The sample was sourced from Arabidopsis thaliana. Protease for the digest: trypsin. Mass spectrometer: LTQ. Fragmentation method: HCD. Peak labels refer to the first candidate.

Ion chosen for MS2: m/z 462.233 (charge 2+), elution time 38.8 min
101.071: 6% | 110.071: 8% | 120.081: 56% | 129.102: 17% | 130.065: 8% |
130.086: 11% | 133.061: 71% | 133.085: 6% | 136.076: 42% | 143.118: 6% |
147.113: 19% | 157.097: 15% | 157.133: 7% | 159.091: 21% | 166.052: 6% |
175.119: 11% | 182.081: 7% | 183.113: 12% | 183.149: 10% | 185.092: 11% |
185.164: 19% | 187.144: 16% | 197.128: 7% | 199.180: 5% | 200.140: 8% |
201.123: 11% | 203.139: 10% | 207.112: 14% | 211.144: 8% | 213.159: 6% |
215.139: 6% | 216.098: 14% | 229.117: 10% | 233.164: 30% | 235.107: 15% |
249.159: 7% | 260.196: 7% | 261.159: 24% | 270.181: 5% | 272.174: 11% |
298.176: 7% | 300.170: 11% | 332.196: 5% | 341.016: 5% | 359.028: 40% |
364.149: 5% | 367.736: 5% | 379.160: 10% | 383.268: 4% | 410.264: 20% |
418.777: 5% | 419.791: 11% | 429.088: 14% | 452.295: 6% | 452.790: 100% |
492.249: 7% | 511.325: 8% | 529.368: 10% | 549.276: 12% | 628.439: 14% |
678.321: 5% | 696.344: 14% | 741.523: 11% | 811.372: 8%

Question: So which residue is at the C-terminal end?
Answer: Asparagine (N)

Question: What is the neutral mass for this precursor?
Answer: In daltons, 922.451, from (m/z − 1.00728) × 2.

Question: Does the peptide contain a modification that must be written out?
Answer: Nope.

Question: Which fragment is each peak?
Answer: y1+ +N 133.06 | b2+ +WL 300.17 | b5+ +SQY 678.32 | y2-NH3+ 229.12 | a2+ 272.17 | immonium Q 101.07 | immonium Y 136.08 | immonium W 159.09

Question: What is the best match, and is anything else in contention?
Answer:
1. WLSQYIN, probability 0.90

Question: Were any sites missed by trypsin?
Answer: No missed sites.